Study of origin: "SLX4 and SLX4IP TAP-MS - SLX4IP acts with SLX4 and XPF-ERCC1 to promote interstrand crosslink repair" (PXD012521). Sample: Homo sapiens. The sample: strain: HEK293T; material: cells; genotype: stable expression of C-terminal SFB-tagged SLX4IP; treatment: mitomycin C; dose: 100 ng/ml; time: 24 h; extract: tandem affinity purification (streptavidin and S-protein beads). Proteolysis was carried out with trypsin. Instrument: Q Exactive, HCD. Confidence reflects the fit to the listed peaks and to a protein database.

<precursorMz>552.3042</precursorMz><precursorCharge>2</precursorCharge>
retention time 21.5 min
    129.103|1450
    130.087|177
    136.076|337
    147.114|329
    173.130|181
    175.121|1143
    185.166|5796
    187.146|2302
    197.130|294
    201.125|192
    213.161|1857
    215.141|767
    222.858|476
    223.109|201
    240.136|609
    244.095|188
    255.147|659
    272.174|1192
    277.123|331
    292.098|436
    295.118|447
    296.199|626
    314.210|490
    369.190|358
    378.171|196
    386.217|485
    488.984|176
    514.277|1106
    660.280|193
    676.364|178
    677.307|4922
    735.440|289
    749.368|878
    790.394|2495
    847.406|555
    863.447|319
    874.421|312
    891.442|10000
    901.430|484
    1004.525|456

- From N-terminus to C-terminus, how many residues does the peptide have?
  9 amino acid residues.

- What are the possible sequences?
  VITIM[+31.9898]QNPR
Est. probability: 0.90
Next best: -

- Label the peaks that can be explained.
  y7 at 891.442 | a2 at 185.166 | y5 at 677.307 | y6 at 790.394 | internal IT-CO at 187.146 | b2 at 213.161 | y2 at 272.174 | y1 at 175.121 | y4 at 514.277 | internal IT at 215.141 | y2-NH3 at 255.147 | b3-H2O at 296.199 | b3 at 314.210 | y3 at 386.217 | y8 at 1004.525 | internal M[+31.9898]Q at 292.098 | y3-NH3 at 369.190 | internal IM[+31.9898] at 277.123 | y7-NH3 at 874.421 | internal IT-H2O at 197.130 | internal TIM[+31.9898] at 378.171 | y5-NH3 at 660.280